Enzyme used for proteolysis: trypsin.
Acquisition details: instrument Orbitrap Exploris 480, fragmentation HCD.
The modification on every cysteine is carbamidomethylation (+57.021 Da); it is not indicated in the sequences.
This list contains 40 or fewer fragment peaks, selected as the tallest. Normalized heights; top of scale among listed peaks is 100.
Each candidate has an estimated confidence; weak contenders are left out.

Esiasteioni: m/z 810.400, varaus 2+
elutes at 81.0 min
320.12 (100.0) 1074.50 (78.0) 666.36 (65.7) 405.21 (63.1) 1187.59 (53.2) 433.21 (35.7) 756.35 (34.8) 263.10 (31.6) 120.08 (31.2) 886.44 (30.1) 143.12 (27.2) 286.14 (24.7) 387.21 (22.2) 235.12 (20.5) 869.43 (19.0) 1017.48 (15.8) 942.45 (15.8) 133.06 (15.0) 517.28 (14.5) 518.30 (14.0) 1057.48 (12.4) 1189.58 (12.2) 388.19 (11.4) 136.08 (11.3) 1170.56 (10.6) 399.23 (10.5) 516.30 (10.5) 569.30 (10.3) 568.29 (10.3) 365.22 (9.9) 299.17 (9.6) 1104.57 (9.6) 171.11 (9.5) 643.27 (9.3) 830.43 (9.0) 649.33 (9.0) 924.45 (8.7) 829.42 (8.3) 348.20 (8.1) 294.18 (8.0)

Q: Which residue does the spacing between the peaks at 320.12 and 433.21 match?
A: The distance between the peaks is 113.09, which fits the residue mass of leucine or isoleucine (L/I), 113.08.

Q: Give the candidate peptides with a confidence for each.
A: FDGILGMGYPHISVN
P(correct): 0.99

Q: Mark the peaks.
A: b3 = 320.12 | y10 = 1074.50 | y6 = 666.36 | a4 = 405.21 | y11 = 1187.59 | b4 = 433.21 | b2 = 263.10 | immonium F = 120.08 | y8 = 886.44 | internal GI-CO = 143.12 | internal DGI = 286.14 | internal PH = 235.12 | y9 = 1017.48 | y1 = 133.06 | y10-NH3 = 1057.48 | immonium Y = 136.08 | y11-NH3 = 1170.56 | internal DGIL = 399.23 | internal GI = 171.11 | y6-NH3 = 649.33 | y7 = 829.42 | internal PHI = 348.20

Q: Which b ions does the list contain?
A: b2, b3 and b4.

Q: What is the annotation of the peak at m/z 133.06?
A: Ion y1 is the peak at m/z 133.06: the last residue (N), charge 1+.